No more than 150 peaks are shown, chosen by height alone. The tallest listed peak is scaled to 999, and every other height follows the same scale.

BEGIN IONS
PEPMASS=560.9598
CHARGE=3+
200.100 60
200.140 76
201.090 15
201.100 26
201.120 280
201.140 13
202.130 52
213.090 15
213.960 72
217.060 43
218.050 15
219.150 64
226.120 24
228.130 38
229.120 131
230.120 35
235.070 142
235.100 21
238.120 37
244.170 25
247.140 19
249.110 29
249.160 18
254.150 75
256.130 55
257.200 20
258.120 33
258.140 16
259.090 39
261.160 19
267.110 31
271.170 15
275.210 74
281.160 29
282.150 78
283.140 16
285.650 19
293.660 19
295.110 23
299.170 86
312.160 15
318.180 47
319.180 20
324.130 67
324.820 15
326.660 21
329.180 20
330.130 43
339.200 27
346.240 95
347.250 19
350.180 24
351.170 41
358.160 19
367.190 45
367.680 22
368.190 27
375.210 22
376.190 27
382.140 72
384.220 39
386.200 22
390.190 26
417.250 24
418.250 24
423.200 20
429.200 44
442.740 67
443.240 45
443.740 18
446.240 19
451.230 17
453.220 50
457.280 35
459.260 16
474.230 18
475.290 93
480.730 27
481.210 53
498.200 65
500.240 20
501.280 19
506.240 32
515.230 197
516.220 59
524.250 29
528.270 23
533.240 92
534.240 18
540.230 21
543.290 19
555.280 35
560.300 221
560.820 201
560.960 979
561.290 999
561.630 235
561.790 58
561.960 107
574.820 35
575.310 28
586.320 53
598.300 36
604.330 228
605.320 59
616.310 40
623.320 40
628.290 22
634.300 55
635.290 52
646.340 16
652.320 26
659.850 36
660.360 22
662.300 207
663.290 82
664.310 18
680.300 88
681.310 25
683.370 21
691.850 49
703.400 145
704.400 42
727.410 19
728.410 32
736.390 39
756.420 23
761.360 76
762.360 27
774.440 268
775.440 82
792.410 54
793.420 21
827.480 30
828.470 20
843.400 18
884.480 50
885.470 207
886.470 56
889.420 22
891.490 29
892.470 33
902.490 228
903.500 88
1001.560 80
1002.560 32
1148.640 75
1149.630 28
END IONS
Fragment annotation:
200.10	b2
200.14	int AK
229.12	int VE
259.09	int EE
275.21	y2
281.16	b3-H2O
282.15	b3-NH3
293.66	y5-H2O++
295.11	int M(ox)F
299.17	b3
329.18	int EAK
330.13	int EEA
346.24	y3
358.16	int VEE
382.14	int SM(ox)F
386.20	b4
429.20	int AVEE
442.74	y8-H2O++
443.24	y8-H2O++ isotope
443.74	y8-H2O++ 2nd isotope
446.24	int FVQA
457.28	y4-H2O
475.29	y4
481.21	int VSM(ox)F
501.28	y9++
515.23	b5-H2O
516.22	b5-NH3
533.24	b5
534.24	b5 isotope
555.28	parent-NH3+++
560.96	parent+++
561.29	parent+++ isotope
574.82	y10++
586.32	y5-H2O
604.33	y5
616.31	b6-CH4SO
659.85	y12-CH4SO++
662.30	b6-H2O
663.29	b6-NH3
680.30	b6
691.85	y12++
703.40	y6
704.40	y6 isotope
756.42	y7-H2O
761.36	b7-H2O
762.36	b7-H2O isotope
774.44	y7
775.44	y7 isotope
884.48	y8-H2O
885.47	y8-NH3
886.47	y8-NH3 isotope
889.42	b8-H2O
902.49	y8
903.50	y8 isotope
1001.56	y9
1002.56	y9 isotope
1148.64	y10
Top candidate: QAVSM(ox)FVQAVEEAKK, probability 0.99
Modifications: oxidation on M5
Monoisotopic mass: 1679.8553 Da
Matched intensity: 61%
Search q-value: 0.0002
Protein: Alpha-aminoadipic semialdehyde dehydrogenase (Aldh7a1, Q64057)
Residues: 376-390
Organism: Rattus norvegicus
Observed mass: 1679.858 Da
Residues whose order the peaks leave open: Q1-A2

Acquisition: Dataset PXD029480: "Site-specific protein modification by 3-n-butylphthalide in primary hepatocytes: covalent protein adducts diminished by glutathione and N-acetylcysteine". The sample derives from Rattus norvegicus. The digest was prepared with trypsin. The mass spectrometer used for acquisition was Q Exactive HF-X.